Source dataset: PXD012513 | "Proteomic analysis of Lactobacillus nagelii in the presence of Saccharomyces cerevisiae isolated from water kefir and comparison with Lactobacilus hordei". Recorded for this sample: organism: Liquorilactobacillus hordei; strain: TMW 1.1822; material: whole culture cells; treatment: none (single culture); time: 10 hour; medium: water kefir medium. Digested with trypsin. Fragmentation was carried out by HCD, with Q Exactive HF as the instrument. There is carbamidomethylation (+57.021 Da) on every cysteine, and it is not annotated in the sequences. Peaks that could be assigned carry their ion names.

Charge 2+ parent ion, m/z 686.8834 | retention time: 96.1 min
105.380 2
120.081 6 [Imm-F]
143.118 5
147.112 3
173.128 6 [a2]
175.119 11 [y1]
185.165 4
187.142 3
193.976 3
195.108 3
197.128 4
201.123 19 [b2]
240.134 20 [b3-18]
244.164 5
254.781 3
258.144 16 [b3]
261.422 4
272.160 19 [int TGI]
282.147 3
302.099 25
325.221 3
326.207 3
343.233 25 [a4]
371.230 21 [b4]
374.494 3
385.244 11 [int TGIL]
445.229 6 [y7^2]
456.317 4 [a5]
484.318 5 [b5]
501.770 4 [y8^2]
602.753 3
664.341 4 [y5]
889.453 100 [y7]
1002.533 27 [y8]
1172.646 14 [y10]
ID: VTGILPQNLFDR (firm)
Modified residues: none
Elemental formula: C62H101N17O18
Share of listed intensity explained: 80%
Source protein: Cytokinin riboside 5'-monophosphate phosphoribohydrolase (BSQ49_04535, A0A3S6QTB9)
Protein positions: 60-71
Neutral mass: 1371.752 Da
Order not fixed by the main ion series: V1-T2, P6-Q7, N8-D11